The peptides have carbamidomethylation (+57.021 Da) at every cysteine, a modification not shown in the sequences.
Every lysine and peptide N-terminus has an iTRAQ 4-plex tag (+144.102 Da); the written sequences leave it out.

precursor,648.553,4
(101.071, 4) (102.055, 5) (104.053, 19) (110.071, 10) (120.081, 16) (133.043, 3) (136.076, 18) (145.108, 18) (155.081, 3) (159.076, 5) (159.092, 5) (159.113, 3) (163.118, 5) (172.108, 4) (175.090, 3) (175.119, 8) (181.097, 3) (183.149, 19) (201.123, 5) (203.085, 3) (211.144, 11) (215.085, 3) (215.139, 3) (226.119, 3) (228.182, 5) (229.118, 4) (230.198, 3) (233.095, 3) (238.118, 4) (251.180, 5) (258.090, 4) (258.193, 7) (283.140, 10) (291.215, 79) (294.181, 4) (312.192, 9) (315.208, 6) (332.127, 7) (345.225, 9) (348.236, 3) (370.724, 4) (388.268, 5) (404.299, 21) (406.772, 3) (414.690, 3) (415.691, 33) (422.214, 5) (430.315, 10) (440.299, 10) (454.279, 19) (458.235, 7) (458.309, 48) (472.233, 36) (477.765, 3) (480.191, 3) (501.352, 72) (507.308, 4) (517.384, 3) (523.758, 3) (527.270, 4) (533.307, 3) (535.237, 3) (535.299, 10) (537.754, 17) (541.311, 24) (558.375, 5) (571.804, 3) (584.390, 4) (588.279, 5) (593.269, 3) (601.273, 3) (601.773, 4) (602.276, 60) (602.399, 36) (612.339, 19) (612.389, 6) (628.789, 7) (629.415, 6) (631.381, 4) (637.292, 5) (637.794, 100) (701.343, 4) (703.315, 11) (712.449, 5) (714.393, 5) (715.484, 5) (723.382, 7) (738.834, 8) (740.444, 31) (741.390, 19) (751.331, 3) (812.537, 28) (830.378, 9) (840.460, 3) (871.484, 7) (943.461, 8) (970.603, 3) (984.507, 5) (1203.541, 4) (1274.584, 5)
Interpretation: ASSHSTDLMEAMAMGSVEASYK
Estimated probability: 99%
Elemental formula: C102[13C]6H175N27[15N]2O38S3
Calculated monoisotopic mass: 2590.1957 Da
Share of listed intensity explained: 49%
Backbone bonds with an ion: 14 of 21
Organism: Mus musculus
Neutral mass: 2590.183 Da
Stretches of unproven order: A1-H4, S5-D7, G15-S16, E18-A19
Ions assigned: y1 (291.215); y2 (454.279); y3 (541.311); y5 (741.390); y6 (840.460); y8 (984.507); b4 (527.270); b7 (830.378); b7^2 (415.691); b8 (943.461); b8^2 (472.233); b9^2 (537.754); b10 (1203.541); b10^2 (602.276); b11 (1274.584); b11^2 (637.794); b12^2 (703.315); b13^2 (738.834); y5-H2O (723.382); b10-H2O^2 (593.269); b11-H2O^2 (628.789); AS internal (159.076); AM-CO internal (175.090); DL-CO internal (201.123); AM internal (203.085); DL internal (229.118); MEA internal (332.127); Imm-E (102.055); Imm-M (104.053); Imm-H (110.071); Imm-Y (136.076); whole tag (145.108)

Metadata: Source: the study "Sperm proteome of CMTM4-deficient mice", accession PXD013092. Source organism: Mus musculus. Conditions of this sample: material: sperm; itraq mix: Cmtm4 knockout and wild type. Digested with trypsin. The peptides were measured on Q Exactive.